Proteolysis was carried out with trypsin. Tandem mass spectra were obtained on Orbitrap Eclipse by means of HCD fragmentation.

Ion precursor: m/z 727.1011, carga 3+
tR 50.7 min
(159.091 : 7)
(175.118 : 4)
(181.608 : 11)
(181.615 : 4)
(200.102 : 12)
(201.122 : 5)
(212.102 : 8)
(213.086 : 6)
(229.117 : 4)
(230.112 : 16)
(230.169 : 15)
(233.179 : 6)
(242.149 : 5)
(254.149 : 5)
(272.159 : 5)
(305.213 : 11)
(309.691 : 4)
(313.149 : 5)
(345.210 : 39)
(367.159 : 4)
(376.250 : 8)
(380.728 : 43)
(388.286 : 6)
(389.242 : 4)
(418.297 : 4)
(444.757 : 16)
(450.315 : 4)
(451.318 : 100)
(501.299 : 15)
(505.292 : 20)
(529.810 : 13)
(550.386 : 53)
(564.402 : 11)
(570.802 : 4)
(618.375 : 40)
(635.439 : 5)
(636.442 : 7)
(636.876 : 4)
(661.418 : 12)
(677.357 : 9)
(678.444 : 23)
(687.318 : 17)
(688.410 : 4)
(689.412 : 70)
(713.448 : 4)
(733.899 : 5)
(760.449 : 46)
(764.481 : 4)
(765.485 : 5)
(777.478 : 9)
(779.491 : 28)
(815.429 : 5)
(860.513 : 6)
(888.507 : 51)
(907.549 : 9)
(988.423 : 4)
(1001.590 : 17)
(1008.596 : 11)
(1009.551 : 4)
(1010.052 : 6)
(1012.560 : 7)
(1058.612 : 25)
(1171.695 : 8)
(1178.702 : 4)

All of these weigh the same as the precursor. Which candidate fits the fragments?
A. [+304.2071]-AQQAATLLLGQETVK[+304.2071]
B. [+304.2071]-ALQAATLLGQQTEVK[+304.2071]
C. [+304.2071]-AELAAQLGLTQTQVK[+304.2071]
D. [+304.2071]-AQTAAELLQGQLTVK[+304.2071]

Chosen: C ([+304.2071]-AELAAQLGLTQTQVK[+304.2071]). The b and y ions that match come to 3 for A, 4 for B, 16 for C and 3 for D.

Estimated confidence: secure, 99%
Fragment matches: 200.10 int. AQ, 212.10 int. TQ-H2O, 230.11 int. TQ, 242.15 int. QL, 254.15 int. GLT-H2O, 272.16 int. GLT, 305.21 whole tag, 376.25 b1, 451.32 y1, 505.29 b2, 550.39 y2, 618.38 b3, 661.42 y3-NH3, 678.44 y3, 689.41 b4, 760.45 b5, 779.49 y4, 860.51 a6, 888.51 b6, 907.55 y5, 1001.59 b7, 1008.60 y6, 1058.61 b8, 1171.70 b9, 1178.70 y8